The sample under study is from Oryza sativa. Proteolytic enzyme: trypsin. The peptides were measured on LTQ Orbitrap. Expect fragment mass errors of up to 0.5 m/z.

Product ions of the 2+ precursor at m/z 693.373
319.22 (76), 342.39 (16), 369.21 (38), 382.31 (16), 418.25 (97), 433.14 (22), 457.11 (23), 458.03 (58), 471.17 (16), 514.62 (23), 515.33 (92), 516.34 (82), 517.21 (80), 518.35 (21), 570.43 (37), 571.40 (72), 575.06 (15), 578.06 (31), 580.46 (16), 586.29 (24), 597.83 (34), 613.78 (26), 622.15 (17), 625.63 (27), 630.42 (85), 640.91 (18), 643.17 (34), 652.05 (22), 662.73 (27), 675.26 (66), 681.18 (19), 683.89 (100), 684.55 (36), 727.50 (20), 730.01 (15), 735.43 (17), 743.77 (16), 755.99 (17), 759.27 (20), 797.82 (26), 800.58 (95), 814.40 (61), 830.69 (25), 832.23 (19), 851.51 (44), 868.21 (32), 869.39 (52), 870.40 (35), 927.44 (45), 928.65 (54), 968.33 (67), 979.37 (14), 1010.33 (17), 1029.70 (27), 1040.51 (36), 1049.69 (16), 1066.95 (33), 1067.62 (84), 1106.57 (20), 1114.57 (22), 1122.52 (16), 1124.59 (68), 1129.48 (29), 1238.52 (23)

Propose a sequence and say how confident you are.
{"AAEDAGAGLLVVGSR": "99%"}

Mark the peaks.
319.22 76 y3
342.39 16 n/a
369.21 38 b4-H2O
382.31 16 n/a
418.25 97 y4
433.14 22 n/a
457.11 23 n/a
458.03 58 b5
471.17 16 n/a
514.62 23 n/a
515.33 92 b6
516.34 82 n/a
517.21 80 n/a
518.35 21 n/a
570.43 37 n/a
571.40 72 n/a
575.06 15 n/a
578.06 31 n/a
580.46 16 n/a
586.29 24 b7
597.83 34 n/a
613.78 26 n/a
622.15 17 n/a
625.63 27 n/a
630.42 85 y6
640.91 18 n/a
643.17 34 b8
652.05 22 n/a
662.73 27 n/a
675.26 66 n/a
681.18 19 n/a
683.89 100 n/a
684.55 36 precursor-H2O^2
727.50 20 n/a
730.01 15 n/a
735.43 17 n/a
743.77 16 n/a
755.99 17 n/a
759.27 20 n/a
797.82 26 n/a
800.58 95 y8
814.40 61 n/a
830.69 25 n/a
832.23 19 n/a
851.51 44 n/a
868.21 32 n/a
869.39 52 b10
870.40 35 b10 M+1
927.44 45 n/a
928.65 54 y10
968.33 67 b11
979.37 14 n/a
1010.33 17 n/a
1029.70 27 n/a
1040.51 36 n/a
1049.69 16 b12-H2O
1066.95 33 n/a
1067.62 84 b12
1106.57 20 b13-H2O
1114.57 22 y12
1122.52 16 n/a
1124.59 68 b13
1129.48 29 n/a
1238.52 23 n/a

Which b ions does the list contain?
b5, b6, b7, b8, b10, b11, b12 and b13.